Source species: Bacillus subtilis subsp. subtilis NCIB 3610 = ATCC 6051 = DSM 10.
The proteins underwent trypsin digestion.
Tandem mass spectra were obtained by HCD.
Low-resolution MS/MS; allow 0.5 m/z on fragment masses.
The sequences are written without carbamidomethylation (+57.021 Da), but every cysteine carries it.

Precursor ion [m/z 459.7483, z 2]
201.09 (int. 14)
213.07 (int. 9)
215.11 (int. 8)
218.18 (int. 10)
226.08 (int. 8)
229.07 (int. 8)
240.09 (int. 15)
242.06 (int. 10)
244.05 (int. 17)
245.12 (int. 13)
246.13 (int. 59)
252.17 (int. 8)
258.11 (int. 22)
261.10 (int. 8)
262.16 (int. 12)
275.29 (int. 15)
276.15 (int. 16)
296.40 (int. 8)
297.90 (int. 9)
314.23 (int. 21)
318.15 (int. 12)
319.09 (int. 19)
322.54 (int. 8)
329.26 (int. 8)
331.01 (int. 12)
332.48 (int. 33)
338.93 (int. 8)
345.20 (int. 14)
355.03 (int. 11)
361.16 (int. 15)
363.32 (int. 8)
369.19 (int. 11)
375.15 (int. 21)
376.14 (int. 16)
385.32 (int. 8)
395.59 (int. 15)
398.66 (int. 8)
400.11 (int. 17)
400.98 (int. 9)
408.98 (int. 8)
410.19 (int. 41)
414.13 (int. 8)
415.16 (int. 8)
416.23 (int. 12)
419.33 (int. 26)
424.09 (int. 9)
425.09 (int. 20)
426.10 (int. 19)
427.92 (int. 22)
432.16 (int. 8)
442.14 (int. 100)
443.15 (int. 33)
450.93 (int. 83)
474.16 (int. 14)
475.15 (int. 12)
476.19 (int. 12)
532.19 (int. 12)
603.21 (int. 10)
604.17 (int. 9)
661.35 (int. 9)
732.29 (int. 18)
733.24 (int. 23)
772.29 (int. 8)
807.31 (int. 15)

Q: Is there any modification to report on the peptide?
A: No reportable modification.

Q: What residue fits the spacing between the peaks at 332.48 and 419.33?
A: Gap 86.85: serine (S), residue mass 87.03.

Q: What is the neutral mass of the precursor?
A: 917.482 Da, obtained as 2 × (m/z − 1.00728).

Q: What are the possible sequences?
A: EGAELSGKK (99%)

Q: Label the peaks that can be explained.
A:
- p-H2O²⁺, 450.93
- y3, 332.48
- y4, 419.33
- b3, 258.11
- y3-H2O, 314.23
- b3-H2O, 240.09
- y2, 275.29
- b4-H2O, 369.19
- y6, 661.35